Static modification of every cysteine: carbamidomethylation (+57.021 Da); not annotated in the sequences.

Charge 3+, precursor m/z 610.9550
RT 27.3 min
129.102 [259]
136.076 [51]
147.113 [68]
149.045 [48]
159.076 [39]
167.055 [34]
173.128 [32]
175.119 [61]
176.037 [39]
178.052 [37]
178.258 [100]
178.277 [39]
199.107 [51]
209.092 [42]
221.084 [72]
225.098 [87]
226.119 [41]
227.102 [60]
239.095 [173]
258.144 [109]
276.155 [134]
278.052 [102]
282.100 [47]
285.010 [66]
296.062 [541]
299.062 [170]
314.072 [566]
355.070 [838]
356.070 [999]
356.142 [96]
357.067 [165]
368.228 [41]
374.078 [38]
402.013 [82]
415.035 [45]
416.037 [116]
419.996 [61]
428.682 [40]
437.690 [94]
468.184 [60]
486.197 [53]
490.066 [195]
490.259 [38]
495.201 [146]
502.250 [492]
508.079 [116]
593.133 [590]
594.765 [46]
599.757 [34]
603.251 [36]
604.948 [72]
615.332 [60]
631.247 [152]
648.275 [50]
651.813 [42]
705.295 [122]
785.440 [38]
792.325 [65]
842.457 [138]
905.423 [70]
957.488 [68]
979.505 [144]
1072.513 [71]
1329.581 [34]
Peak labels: y4 at 502.250; y1-H2O at 129.102; b5 at 631.247; b8++ at 495.201; y8 at 842.457; y2 at 276.155; y2-H2O at 258.144; internal PEE at 356.142; b7++ at 437.690; b2 at 225.098; parent-H2O+++ at 604.948; y10 at 1072.513; y1 at 147.113; y9 at 957.488; b4 at 468.184; y5 at 615.332; b8-H2O++ at 486.197; immonium Y at 136.076; b7-H2O++ at 428.682; y7 at 785.440; a5 at 603.251; b11-H2O++ at 599.757
Best candidate: HSENYKDN(deam)GGLIPEEK
Estimated probability: 0.99
Other contenders: -
Modifications: deamidation on N8
Molecular formula: C78H119N21O30
Monoisotopic mass: 1829.8432 Da
Error: -0.0 ppm
Share of listed intensity explained: 27%
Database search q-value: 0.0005
Observed mass: 1829.843 Da

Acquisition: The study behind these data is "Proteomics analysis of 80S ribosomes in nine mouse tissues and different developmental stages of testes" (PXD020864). Taxonomy: Mus musculus. Conditions of this sample: material: liver; time: adult; extract: 80S ribosome (monosome) proteins. Enzyme used for proteolysis: trypsin. Precursors were fragmented using HCD; instrument: Orbitrap Fusion Lumos.